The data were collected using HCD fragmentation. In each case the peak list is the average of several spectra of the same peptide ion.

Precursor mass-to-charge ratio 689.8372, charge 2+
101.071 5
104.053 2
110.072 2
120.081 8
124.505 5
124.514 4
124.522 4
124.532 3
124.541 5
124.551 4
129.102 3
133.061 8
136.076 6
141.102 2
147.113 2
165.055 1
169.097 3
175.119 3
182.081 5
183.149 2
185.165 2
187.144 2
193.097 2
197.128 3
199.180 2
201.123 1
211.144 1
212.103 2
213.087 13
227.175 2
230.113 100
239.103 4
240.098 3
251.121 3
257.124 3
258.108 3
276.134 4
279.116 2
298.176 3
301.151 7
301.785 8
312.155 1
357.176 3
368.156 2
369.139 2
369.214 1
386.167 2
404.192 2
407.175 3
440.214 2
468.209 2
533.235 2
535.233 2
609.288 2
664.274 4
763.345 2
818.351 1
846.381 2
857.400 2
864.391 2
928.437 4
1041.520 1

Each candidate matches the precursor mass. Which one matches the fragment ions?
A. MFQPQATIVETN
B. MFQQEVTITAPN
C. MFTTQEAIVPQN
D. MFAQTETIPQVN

B

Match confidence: very strong, 99%
Assignments: 101.071 = imm. Q, 104.053 = imm. M, 120.081 = imm. F, 133.061 = y1, 141.102 = int. AP-CO, 169.097 = int. AP, 201.123 = int. VT, 212.103 = y2-H2O, 213.087 = y2-NH3, 230.113 = y2, 240.098 = int. QE-H2O, 251.121 = a2, 257.124 = int. QQ, 258.108 = int. QE, 276.134 = int. FQ, 279.116 = b2, 301.151 = y3, 357.176 = int. QEV, 368.156 = int. QQE-H2O, 386.167 = int. QQE, 404.192 = int. FQQ, 407.175 = b3, 533.235 = int. FQQE, 535.233 = b4, 664.274 = b5, 763.345 = b6, 846.381 = b7-H2O, 864.391 = b7